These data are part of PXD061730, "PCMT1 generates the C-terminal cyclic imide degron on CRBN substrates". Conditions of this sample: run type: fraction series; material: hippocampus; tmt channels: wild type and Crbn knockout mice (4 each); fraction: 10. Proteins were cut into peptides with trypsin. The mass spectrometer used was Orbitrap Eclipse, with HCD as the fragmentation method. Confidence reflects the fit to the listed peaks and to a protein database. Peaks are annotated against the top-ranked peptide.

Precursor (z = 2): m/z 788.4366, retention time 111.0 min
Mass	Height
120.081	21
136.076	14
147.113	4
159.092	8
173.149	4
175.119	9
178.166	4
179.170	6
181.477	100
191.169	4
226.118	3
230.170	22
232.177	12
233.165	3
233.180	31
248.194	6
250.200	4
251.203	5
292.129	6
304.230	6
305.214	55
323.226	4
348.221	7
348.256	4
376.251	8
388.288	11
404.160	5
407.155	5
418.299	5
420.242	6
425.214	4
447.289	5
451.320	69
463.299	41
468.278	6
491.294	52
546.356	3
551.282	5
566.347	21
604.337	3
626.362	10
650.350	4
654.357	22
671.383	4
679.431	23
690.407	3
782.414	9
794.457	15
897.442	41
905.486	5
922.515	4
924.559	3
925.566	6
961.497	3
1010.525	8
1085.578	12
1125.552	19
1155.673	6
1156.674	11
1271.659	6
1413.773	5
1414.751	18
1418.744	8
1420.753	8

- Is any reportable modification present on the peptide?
  Yes, this peptide carries a TMTpro tag on the N-terminus and a TMTpro tag on K7.

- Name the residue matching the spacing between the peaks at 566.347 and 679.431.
  gap=113.084; residue=leucine or isoleucine (L/I); residue mass=113.084

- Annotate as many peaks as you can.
  Imm-Y at 136.08, Imm-W at 159.09, int. YQ at 292.13, tag ion at 305.21, int. YQD at 407.16, y1 at 451.32, a1 at 463.30, b1 at 491.29, y2 at 566.35, a2 at 626.36, b2 at 654.36, y3 at 679.43, b3 at 782.41, y4 at 794.46, b4 at 897.44, y5-17 at 905.49, y5 at 922.52, b5 at 1010.53, y6 at 1085.58, b6 at 1125.55

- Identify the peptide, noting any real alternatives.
  (+304.21)-WYQDLDK(+304.21)
Confidence: 99%